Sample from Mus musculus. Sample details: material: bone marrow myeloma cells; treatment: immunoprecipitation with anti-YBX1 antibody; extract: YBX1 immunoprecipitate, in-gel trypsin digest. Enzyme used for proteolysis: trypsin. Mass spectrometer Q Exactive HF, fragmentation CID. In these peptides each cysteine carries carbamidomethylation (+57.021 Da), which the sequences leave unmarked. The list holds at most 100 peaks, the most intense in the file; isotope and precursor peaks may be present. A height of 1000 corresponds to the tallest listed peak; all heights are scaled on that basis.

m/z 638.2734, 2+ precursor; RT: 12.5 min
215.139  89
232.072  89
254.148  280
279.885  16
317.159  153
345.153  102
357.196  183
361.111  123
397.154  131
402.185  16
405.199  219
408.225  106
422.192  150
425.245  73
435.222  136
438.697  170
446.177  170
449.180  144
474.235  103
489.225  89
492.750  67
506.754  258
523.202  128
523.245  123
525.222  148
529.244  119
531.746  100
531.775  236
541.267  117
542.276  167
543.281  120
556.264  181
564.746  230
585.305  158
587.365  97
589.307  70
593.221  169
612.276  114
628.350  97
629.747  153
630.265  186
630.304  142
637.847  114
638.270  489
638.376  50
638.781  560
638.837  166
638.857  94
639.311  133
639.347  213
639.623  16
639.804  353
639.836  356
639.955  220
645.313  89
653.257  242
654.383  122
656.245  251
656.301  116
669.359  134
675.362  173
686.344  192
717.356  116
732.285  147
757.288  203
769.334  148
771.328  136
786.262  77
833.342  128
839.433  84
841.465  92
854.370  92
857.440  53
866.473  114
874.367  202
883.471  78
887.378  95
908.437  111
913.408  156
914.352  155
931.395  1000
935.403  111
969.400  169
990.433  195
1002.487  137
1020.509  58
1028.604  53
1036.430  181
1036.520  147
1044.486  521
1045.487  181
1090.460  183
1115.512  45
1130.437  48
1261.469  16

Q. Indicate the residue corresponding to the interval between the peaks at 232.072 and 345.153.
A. The two peaks differ by 113.081; this matches leucine or isoleucine (L/I), residue mass 113.084.

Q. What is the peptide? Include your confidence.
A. CALGW[+31.9898]DHQEK (fairly confident, 90%)

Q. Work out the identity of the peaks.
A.
232.07 b2
317.16 a3
345.15 b3
402.19 b4
541.27 y4
638.27 precursor++
656.30 y5
874.37 y6
914.35 y7-NH3
931.40 y7
1044.49 y8
1045.49 y8 isotope
1115.51 y9

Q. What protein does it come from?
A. Src substrate cortactin (Cttn, Q60598), residues 246 to 255.

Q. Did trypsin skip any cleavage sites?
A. No missed cleavages.